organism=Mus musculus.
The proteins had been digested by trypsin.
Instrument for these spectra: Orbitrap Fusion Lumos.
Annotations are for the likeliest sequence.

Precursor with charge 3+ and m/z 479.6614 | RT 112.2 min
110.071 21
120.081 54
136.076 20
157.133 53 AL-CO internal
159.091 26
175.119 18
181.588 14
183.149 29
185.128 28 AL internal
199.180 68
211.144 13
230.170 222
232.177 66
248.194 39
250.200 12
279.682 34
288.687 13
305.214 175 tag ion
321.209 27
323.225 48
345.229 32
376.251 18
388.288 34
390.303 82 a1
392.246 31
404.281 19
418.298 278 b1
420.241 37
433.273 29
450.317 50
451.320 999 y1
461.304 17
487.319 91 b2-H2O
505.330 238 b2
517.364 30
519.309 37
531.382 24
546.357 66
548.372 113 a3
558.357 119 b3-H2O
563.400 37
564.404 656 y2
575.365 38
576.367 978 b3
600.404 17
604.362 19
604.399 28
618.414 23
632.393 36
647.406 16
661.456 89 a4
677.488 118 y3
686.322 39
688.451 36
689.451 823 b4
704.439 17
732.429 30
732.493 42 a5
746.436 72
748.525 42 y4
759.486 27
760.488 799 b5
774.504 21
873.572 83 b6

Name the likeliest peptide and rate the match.
(tmtpro)-ISALALLK(tmtpro)
Assignment confidence: firm

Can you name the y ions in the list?
y1, y2, y3 and y4.

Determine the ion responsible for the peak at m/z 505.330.
The peak at m/z 505.330 belongs to b2, i.e. the first 2 residues (IS), charge 1+.

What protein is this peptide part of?
COP9 signalosome complex subunit 5 (Cops5, O35864), residues 57 to 64.

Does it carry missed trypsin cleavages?
No missed cleavages.